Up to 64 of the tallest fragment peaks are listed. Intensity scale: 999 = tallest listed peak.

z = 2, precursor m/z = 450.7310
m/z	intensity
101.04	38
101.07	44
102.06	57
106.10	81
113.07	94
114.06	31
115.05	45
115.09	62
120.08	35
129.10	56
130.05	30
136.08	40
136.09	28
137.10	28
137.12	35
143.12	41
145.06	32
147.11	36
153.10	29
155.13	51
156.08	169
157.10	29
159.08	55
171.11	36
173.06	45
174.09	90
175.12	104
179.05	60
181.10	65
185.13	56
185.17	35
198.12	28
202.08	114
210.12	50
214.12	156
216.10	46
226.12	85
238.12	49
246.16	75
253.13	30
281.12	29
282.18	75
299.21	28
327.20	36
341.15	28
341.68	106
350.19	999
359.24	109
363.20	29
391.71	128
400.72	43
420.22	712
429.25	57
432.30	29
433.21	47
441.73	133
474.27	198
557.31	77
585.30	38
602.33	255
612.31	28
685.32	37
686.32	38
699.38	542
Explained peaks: 175.12 [y1 +R], 246.16 [y2 +A], 359.24 [y3 +L], 474.27 [y4 +D], 602.33 [y5 +Q], 699.38 [y6 +P], 350.19 [y6^2], 400.72 [y7^2 +T], 101.04 [b1 +(+43.01)-G], 202.08 [b2 +T], 585.30 [y5-17], 341.68 [y6-17^2], 391.71 [y7-18^2], 281.12 [b3-18], 174.09 [a2], 441.73 [p-18^2], 185.13 [int. LA], 198.12 [int. PQ-28], 226.12 [int. PQ], 341.15 [int. PQD], 101.07 [imm(Q)]
First choice: (+43.01)-GTPQDLAR
Confidence: almost certain
Chemical formula: C36H61N13O14
Error: +1.5 ppm
Matched intensity: 53%
Cleavages seen: 7 of 7
Organism: Homo sapiens
Residues the ladder does not order: none

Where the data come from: The biological material was derived from Homo sapiens. The sample: material: cells; strain: 143B.TK- and its rho0 derivative (mixed); method: SILAC labelling, Q Exactive; silac mix: rho0 cells versus parental 143B.TK- cells. The protease here was trypsin. MS/MS fragmentation: HCD.